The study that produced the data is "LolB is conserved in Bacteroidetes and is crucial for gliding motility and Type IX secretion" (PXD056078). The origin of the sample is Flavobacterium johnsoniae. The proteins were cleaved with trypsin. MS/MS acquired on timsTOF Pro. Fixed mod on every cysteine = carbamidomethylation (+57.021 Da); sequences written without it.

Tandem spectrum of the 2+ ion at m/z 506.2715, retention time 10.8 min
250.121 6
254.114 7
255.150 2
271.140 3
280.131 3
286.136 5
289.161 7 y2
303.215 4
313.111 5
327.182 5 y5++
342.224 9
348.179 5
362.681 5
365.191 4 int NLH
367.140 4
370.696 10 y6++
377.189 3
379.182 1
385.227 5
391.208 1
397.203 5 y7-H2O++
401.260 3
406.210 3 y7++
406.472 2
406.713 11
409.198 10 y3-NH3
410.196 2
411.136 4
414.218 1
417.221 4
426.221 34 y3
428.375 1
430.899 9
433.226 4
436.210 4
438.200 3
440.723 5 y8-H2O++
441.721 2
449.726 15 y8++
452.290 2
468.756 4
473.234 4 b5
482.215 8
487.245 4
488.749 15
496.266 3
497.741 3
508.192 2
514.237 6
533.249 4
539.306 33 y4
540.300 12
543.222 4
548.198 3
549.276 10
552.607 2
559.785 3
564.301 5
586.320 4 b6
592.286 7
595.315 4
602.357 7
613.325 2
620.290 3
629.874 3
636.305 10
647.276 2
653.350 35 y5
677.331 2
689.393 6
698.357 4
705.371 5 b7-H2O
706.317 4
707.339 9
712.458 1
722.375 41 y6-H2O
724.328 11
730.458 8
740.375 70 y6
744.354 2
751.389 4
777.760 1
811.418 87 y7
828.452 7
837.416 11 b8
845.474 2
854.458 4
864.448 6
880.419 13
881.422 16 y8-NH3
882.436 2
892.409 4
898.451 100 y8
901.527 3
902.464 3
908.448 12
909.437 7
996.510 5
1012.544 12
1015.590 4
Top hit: ISASNLHNR (0.99)
Mods: none
Elemental formula: C41H70N16O14
Calculated mass: 1010.5257 Da
Mass error: +2.7 ppm
Matched intensity: 57%
Bond coverage: 8 of 8
Neutral mass: 1010.528 Da
Order taken from the database: none